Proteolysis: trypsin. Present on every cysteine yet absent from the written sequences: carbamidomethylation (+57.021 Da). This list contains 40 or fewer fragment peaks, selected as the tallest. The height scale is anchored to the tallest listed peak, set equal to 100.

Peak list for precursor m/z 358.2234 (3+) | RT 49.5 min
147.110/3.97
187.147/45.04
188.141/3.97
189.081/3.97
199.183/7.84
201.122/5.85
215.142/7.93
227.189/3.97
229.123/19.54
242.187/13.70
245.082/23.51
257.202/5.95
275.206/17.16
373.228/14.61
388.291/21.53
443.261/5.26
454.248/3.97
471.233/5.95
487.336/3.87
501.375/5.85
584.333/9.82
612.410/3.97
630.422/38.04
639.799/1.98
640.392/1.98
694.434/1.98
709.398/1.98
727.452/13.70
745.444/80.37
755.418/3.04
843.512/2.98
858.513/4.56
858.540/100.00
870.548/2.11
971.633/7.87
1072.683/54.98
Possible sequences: {"TILDELLKK": "85%", "TIIDELIKK": "10%"}
Mass alone cannot separate the I and L versions.
Modified residues: none; Cleavages seen: 7 of 8; Order taken from the database: none
Identified fragments, assuming the first: 275.206 is y2 +KK, 388.291 is y3 +L, 501.375 is y4 +L, 630.422 is y5 +E, 745.444 is y6 +D, 373.228 is y6^2+, 858.540 is y7 +L, 971.633 is y8 +I, 215.142 is b2 +TI, 612.410 is y5-18, 727.452 is y6-18, 187.147 is a2, 242.187 is int LK